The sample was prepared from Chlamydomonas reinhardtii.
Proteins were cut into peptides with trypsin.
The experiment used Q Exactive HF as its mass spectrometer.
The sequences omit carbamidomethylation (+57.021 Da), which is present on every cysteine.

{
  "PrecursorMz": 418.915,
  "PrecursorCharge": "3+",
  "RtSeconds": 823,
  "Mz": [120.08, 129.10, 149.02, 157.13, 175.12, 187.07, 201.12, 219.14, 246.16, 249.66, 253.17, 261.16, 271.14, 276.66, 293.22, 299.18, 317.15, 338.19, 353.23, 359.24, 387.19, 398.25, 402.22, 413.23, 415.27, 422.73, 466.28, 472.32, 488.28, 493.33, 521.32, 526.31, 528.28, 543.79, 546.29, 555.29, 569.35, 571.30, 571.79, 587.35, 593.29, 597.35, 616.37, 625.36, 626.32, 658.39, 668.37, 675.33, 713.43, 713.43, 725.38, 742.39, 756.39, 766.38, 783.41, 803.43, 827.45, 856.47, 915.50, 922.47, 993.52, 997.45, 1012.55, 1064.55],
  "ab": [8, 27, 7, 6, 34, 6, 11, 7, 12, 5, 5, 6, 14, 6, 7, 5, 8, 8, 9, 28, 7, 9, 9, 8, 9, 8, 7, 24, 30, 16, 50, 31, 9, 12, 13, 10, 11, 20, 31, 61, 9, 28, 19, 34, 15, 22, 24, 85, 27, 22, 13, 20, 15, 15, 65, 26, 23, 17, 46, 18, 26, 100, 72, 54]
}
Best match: IRQQAADLIAR
Confidence: 99%
Other candidates: -
Formula: C53H95N19O16
Backbone bonds with an ion: 8 of 10
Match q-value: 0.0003
Protein match: Uncharacterized protein (CHLRE_12g494100v5, A0A2K3D1T9)
Species: Chlamydomonas reinhardtii
Explained peaks:
783.41 → b7+
587.35 → y5+
175.12 → y1+
526.31 → b4+
359.24 → y3+
597.35 → b5+
472.32 → y4+
658.39 → y6+
766.38 → b7-NH3+
246.16 → y2+
569.35 → y5-H2O+
398.25 → b3+
253.17 → b2-NH3+
299.18 → b5++